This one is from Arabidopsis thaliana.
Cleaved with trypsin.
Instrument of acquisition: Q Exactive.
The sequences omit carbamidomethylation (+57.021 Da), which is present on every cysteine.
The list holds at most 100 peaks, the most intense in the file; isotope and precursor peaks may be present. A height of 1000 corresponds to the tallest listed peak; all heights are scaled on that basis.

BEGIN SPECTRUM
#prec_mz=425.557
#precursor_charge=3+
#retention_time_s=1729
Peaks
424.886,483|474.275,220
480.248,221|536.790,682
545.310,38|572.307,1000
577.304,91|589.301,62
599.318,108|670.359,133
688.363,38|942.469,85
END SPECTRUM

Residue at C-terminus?
Arginine (R).

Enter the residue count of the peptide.
Residue count: 11.

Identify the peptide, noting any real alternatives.
MAIDRVDIGER
P(correct): 99%

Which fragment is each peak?
474.275 -> y4, 480.248 -> y8²⁺, 536.790 -> y9²⁺, 572.307 -> y10²⁺, 589.301 -> y5, 670.359 -> y6-H2O, 688.363 -> y6, 942.469 -> y8-NH3

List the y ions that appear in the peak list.
y4, y5, y6, y8, y9 and y10.

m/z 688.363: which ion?
You are looking at y6 at m/z 688.363, which corresponds to the last 6 residues (VDIGER), charge 1+.

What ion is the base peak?
For m/z 572.307, the assignment is y10²⁺: the last 10 residues (AIDRVDIGER), charge 2+.